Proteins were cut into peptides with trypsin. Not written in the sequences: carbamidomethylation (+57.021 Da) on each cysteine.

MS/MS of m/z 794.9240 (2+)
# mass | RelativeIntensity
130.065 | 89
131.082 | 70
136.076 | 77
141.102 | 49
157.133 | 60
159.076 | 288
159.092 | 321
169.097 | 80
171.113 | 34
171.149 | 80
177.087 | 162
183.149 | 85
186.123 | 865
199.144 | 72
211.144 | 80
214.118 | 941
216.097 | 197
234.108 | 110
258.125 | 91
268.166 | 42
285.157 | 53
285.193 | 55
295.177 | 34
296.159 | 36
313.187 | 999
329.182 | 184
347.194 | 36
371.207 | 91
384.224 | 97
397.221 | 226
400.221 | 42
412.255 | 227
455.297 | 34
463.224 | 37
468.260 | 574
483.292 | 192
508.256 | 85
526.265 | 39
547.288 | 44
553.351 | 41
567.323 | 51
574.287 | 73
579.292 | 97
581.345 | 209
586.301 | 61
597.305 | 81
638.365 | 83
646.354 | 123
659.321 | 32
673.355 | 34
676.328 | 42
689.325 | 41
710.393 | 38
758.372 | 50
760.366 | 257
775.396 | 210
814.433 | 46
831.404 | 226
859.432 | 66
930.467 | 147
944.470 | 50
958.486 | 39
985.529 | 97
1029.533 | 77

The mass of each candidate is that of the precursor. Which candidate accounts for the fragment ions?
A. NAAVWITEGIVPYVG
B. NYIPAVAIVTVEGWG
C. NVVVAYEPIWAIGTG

Select C (NVVVAYEPIWAIGTG). Match counts for b and y ions: 0 for A, 0 for B and 10 for C.

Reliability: almost certain
Assignments: 136.076 immonium Y; 159.076 y(2)-H2O; 159.092 immonium W; 171.113 int. VA; 171.149 int. VV-CO; 177.087 y(2); 183.149 int. PI-CO; 186.123 a(2); 199.144 int. VV; 211.144 int. PI; 214.118 b(2); 216.097 y(3)-H2O; 234.108 y(3); 258.125 int. WA; 285.193 a(3); 295.177 b(3)-H2O; 296.159 b(3)-NH3; 313.187 b(3); 329.182 y(4)-H2O; 347.194 y(4); 371.207 int. IWA; 397.221 int. PIW; 400.221 y(5)-H2O; 412.255 b(4); 455.297 a(5); 468.260 int. PIWA; 483.292 b(5); 526.265 int. EPIW; 581.345 int. PIWAI; 586.301 y(6)-H2O; 638.365 int. PIWAIG; 646.354 b(6); 758.372 b(7)-NH3; 775.396 b(7); 985.529 b(9)